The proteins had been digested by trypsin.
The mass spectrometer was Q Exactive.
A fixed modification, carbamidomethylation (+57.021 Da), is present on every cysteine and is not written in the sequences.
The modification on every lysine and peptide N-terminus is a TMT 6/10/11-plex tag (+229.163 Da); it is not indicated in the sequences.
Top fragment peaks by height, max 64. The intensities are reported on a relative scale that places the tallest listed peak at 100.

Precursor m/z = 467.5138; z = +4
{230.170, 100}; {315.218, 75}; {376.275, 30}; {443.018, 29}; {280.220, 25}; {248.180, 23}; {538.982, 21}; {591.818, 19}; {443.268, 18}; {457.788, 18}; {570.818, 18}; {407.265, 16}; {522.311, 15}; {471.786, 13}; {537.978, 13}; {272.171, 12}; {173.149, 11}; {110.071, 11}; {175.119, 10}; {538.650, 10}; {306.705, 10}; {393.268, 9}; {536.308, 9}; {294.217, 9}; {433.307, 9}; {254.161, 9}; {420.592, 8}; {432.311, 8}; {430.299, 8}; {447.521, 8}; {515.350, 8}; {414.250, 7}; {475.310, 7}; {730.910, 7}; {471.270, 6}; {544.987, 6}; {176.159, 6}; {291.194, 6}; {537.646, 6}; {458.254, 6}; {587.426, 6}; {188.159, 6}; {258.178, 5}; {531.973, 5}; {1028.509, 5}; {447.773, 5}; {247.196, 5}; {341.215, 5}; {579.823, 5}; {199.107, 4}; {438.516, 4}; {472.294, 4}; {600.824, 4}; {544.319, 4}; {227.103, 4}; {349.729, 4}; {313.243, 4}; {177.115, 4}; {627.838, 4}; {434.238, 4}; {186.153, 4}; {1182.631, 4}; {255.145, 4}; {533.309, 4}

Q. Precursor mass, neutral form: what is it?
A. Using (m/z − 1.00728) × 4, the mass is 1866.026 Da.

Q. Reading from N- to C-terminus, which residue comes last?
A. K, lysine.

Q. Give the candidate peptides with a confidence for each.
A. KPEEES[Phospho]PRK
Conf.: 0.99

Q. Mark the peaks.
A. y1 = 376.275; y3(2+) = 315.218; b1 = 587.426; b1(2+) = 294.217; b3(2+) = 407.265; b4(2+) = 471.786; b5(2+) = 536.308; y2-NH3 = 515.350; y2-NH3(2+) = 258.178; y3-NH3(2+) = 306.705; y4-H3PO4(2+) = 349.729; y5-H3PO4(2+) = 414.250; y8-H3PO4 = 1182.631; y8-H3PO4(2+) = 591.818; b6-H3PO4(2+) = 570.818; prec-H3PO4(4+) = 443.018; intact tag = 230.170; prec-H3PO4(4+) 13C = 443.268